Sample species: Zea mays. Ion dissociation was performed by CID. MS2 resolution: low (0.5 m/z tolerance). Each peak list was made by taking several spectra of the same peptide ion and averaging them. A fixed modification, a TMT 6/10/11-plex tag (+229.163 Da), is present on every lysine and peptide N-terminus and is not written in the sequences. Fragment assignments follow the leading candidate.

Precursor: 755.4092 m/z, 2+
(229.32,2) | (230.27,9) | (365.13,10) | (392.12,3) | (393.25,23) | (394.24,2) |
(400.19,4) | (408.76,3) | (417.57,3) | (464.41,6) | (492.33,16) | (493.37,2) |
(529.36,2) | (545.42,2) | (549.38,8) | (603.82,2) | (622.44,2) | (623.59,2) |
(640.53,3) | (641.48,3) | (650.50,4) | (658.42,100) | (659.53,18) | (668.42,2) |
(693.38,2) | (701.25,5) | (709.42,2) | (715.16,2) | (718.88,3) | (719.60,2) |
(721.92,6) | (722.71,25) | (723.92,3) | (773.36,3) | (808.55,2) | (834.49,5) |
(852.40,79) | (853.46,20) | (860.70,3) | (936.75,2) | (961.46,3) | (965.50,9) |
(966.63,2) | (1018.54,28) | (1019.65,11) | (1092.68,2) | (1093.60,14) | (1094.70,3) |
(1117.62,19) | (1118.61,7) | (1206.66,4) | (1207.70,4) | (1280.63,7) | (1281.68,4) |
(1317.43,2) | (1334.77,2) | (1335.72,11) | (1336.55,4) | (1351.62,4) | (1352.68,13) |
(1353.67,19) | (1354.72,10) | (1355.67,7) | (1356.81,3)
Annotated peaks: {"365.13": "a(1)", "393.25": "b(1)", "394.24": "b(1) M+1", "400.19": "y(3)-17", "464.41": "a(2)", "492.33": "b(2)", "493.37": "b(2) M+1", "545.42": "y(4)", "549.38": "b(3)", "622.44": "a(4)", "640.53": "y(5)-18", "650.50": "b(4)", "658.42": "y(5)", "659.53": "y(5) M+1", "709.42": "a(5)", "773.36": "y(6)", "834.49": "b(6)-18", "852.40": "b(6)", "853.46": "b(6) M+1", "961.46": "y(8)", "965.50": "b(7)", "966.63": "b(7) M+1", "1018.54": "y(9)", "1019.65": "y(9) M+1", "1093.60": "b(8)", "1094.70": "b(8) M+1", "1117.62": "y(10)", "1118.61": "y(10) M+1", "1206.66": "b(9)", "1207.70": "b(9) M+1", "1335.72": "b(10)", "1336.55": "b(10) M+1"}
Peptide: YVGTSDLQLER
Posterior probability: 0.99
Alternatives: none found
Modifications: only the fixed ones | Elemental formula: C63[13C]4H109N16[15N]O22 | Theoretical neutral mass: 1508.8038 Da | Matched intensity: 73% | Residues the ladder does not order: none